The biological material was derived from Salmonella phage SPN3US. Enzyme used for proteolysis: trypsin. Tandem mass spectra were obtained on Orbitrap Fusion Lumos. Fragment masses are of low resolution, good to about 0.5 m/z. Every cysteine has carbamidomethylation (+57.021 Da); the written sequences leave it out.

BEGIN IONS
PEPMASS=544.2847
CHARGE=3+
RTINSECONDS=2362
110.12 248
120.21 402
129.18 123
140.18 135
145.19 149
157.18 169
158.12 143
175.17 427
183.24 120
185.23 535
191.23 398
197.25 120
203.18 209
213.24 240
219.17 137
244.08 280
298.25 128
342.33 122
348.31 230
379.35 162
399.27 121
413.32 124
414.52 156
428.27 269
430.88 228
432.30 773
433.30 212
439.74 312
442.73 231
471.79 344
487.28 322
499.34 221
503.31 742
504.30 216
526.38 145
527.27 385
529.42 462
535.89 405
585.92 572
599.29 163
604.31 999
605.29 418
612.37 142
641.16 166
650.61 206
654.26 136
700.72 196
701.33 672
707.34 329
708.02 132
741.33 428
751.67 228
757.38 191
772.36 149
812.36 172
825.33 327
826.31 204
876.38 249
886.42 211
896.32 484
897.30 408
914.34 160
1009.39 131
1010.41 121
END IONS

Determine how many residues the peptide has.
Peptide length = 15 residues.

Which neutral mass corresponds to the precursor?
1629.832 Da, from (m/z − 1.00728) × 3.

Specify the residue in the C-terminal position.
R, that is, arginine.

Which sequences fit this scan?
ETTERPEAITAGTVR [99%]

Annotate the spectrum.
604.31 = y6; 432.30 = y4; 503.31 = y5; 701.33 = y13 2+; 585.92 = y11 2+; 175.17 = y1; 605.29 = y6 13C; 751.67 = y14 2+; 504.30 = y5 13C; 433.30 = y4 13C; 203.18 = a2; 650.61 = y12 2+; 157.18 = y1-H2O; 599.29 = b5-H2O; 914.34 = b8; 413.32 = b7-H2O 2+

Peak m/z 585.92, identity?
The peak at m/z 585.92 comes from y11 2+, that is, the last 11 residues (RPEAITAGTVR), charge 2+.